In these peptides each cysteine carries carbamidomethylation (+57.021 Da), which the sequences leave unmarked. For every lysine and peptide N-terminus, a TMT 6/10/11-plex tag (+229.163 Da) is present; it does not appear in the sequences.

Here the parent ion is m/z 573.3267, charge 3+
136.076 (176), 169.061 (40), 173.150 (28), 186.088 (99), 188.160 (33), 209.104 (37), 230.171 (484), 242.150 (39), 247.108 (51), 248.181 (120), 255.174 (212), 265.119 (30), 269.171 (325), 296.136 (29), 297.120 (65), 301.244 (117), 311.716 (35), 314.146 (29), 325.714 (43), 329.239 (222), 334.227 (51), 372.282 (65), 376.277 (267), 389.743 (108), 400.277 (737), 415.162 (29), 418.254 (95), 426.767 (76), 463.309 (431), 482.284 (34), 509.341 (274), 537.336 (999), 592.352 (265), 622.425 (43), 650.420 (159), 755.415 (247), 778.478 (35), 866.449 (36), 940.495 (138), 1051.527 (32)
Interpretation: VAHIQGQYESK
Confidence: 99%
Runners-up: none found
PTMs: only the fixed ones | Formula: C71[13C]8H126N18[15N]2O22 | Matched intensity: 87% | Bond coverage: 10 of 10 | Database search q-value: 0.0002 | From protein: Isoform Alpha-2 of Guanine nucleotide-binding protein G(o) subunit alpha (Gnao1, P18872-2) | Organism: Mus musculus | Measured neutral mass: 1716.958 Da | Order not fixed by the main ion series: none
Fragment matches: 136.076 imm Y; 186.088 QG internal; 209.104 AH internal; 230.171 tag ion; 242.150 IQ internal; 269.171 b3²⁺; 301.244 a1; 314.146 QGQ internal; 325.714 b4²⁺; 329.239 b1; 372.282 a2; 376.277 y1; 389.743 b5²⁺; 400.277 b2; 418.254 b6²⁺; 463.309 y2; 482.284 b7²⁺; 509.341 a3; 537.336 b3; 592.352 y3; 622.425 a4; 650.420 b4; 755.415 y4; 778.478 b5; 866.449 y5-NH3; 940.495 y6; 1051.527 y7-NH3

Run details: Source species: Mus musculus. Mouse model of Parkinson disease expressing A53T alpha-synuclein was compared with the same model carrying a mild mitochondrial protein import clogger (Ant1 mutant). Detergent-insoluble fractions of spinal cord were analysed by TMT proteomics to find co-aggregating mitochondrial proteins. Sample conditions: material: spinal cord, Triton X-100 insoluble fraction; extract: 0.5% Triton X-100 insoluble fraction. Digestion protease: trypsin. MS used: Orbitrap Fusion Lumos.